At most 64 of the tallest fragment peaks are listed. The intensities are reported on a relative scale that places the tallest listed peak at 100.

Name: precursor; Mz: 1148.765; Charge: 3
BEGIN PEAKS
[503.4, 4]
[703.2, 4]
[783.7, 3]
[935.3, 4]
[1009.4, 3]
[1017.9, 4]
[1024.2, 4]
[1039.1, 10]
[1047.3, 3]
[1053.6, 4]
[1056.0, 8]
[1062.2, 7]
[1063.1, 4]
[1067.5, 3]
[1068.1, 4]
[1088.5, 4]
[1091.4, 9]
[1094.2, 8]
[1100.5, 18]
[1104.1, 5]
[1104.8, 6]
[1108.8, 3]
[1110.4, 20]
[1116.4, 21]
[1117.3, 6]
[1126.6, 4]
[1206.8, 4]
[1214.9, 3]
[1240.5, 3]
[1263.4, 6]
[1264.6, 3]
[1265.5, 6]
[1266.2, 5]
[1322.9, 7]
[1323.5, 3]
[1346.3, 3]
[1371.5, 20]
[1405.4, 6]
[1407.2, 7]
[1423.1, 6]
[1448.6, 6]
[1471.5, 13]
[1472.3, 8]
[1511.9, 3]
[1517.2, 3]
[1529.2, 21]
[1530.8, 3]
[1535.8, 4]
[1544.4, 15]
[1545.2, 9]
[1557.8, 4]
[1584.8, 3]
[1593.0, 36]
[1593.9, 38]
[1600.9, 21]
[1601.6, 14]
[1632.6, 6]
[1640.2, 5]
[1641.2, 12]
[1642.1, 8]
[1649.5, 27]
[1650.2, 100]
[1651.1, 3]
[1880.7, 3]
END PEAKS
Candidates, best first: {"DDGDEEGLLTHS(ph)EEELEHS(ph)QDTDAEDGALQ": "40%", "DDGDEEGLLT(ph)HSEEELEHS(ph)QDTDAEDGALQ": "35%"}
Localization is not certain.
Fragment ions, taking the likeliest candidate:
- y5, 503.4
- y7 +AE, 703.2
- y29+++, 1110.4
- b21++, 1263.4
- b23++ +TD, 1371.5
- b24++ +A, 1407.2
- b25++ +E, 1471.5
- b26++ +D, 1529.2
- b27++ +G, 1557.8
- b27+++, 1039.1
- b28++ +A, 1593.0
- b29++ +L, 1649.5
- b29+++, 1100.5
- b17-H3PO4, 1880.7
- b18-H3PO4++, 1009.4
- b23-H3PO4++, 1322.9
- b28-H3PO4++, 1544.4
- b29-H3PO4++, 1600.9
- precursor-H3PO4+++, 1116.4

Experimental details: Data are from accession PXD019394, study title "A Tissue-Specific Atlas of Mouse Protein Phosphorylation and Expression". The sample under study is from Mus musculus. Conditions of this sample: run type: fraction series; material: testis; extract: phosphopeptides, SCX-IMAC enrichment; fraction: 3. Peptides were produced with trypsin as the protease. Instrument = LTQ Orbitrap; fragmentation = CID. Low-resolution MS/MS; allow 0.5 m/z on fragment masses.